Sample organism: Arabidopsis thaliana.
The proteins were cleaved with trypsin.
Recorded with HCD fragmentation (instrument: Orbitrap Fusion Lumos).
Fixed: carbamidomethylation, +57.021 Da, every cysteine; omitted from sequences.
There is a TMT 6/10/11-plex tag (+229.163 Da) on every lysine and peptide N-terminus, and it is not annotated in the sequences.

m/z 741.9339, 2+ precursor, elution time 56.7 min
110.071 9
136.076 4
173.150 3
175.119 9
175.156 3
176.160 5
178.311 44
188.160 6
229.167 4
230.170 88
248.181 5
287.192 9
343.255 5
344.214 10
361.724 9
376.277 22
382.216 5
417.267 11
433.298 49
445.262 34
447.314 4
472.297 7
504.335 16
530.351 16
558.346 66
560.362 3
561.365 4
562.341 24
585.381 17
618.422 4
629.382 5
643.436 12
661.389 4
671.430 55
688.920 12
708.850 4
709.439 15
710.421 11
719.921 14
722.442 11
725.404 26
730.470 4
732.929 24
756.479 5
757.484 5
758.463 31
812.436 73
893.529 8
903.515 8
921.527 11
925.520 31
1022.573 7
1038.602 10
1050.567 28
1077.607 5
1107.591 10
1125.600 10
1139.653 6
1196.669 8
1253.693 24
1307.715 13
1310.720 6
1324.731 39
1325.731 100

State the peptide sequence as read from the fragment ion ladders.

Since the precursor at m/z 741.9339 has charge 2+, its neutral mass is 1481.853 Da.

Starting from water plus a proton (19.018), the y series reads from the C-terminus:
y1 376.277: +357.259 = K(+229.16)
y2 433.298: +57.021 = G
y3 562.341: +129.043 = E
y4 725.404: +163.063 = Y
y5 812.436: +87.032 = S
y6 925.520: +113.084 = L/I
y7 1038.602: +113.082 = L/I
y8 1139.653: +101.051 = T
y9 1196.669: +57.016 = G
Delta (MH+ - last y): 286.19 = G with the terminal +229.16

b ions, from the N-terminus, starting at a proton (1.007):
b1 287.192: +286.185 = G with the terminal +229.16
b2 344.214: +57.022 = G
b3 445.262: +101.048 = T
b4 558.346: +113.084 = L/I
b5 671.430: +113.084 = L/I
b6 758.463: +87.033 = S
b7 921.527: +163.064 = Y
b8 1050.567: +129.040 = E
b9 1107.591: +57.024 = G
Delta mass, final b ion to full peptide (MH+ minus water): 357.26 = K(+229.16)

Matched peptide: GGTLISYEGK. Calculated mass: 1481.850 Da. The ladders do not distinguish L from I.

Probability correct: 99%
Marked peaks:
230.17 → intact tag
812.44 → y5
558.35 → b4
671.43 → b5
433.30 → y2
445.26 → b3
925.52 → y6
758.46 → b6
1050.57 → b8
725.40 → y4
732.93 → precursor-H2O^2+
562.34 → y3
376.28 → y1
530.35 → a4
643.44 → a5
921.53 → b7
417.27 → a3
344.21 → b2
1038.60 → y7
1107.59 → b9
287.19 → b1
903.52 → b7-H2O
1196.67 → y9
893.53 → a7
1022.57 → a8
1139.65 → y8
136.08 → immonium Y
730.47 → a6